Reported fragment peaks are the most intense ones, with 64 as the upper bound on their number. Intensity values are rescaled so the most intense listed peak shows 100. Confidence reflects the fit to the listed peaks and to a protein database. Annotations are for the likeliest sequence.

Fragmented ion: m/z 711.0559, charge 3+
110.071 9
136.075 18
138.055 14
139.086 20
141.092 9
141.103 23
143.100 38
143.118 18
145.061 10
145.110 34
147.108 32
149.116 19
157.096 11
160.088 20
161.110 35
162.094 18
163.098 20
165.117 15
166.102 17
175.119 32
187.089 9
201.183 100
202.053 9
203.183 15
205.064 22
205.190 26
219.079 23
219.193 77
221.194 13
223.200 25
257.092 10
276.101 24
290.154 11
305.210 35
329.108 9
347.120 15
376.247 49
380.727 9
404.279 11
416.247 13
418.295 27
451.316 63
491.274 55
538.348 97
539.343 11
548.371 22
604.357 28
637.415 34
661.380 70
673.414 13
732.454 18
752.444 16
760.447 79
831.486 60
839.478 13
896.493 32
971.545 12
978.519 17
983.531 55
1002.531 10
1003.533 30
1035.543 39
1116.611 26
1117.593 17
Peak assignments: 451.32 y1 +K[+304.2054], 538.35 y2 +S, 637.42 y3 +V, 752.44 y4 +D, 839.48 y5 +S, 896.49 y6 +G, 983.53 y7 +S, 376.25 b1 +[+304.2054]-A, 491.27 b2 +D, 604.36 b3 +I, 661.38 b4 +G, 760.45 b5 +V, 831.49 b6 +A, 978.52 b7 +M[+15.9949], 1035.54 b8 +G, 971.55 b8-CH4SO, 732.45 a5, 145.06 int(SG), 157.10 int(GV), 205.06 int(M[+15.9949]G), 219.08 int(AM[+15.9949]), 276.10 int(AM[+15.9949]G), 347.12 int(SGSD), 305.21 intact tag
Likeliest peptide: [+304.2054]-ADIGVAM[+15.9949]GISGSDVSK[+304.2054]
Reliability: 99%
Modifications: an iTRAQ 8-plex tag on the N-terminus, oxidation on M7 and an iTRAQ 8-plex tag on K16
Calculated monoisotopic mass: 2130.1452 Da
Explained intensity: 50%
Bonds covered: 15 of 15
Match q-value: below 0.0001
Measured neutral mass: 2130.146 Da
Order not fixed by the main ion series: none

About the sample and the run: The origin of the sample is Acanthochromis polyacanthus. The sample: material: whole brain; time: juvenile, 5 weeks old; extract: protein, tryptic peptides, SCX fractionated; mixed channels: control and elevated CO2 (short-term, long-term, inter-generational) for sensitive and tolerant parental phenotypes. The protein sample was treated with trypsin for digestion. The peptides were measured on Q Exactive HF.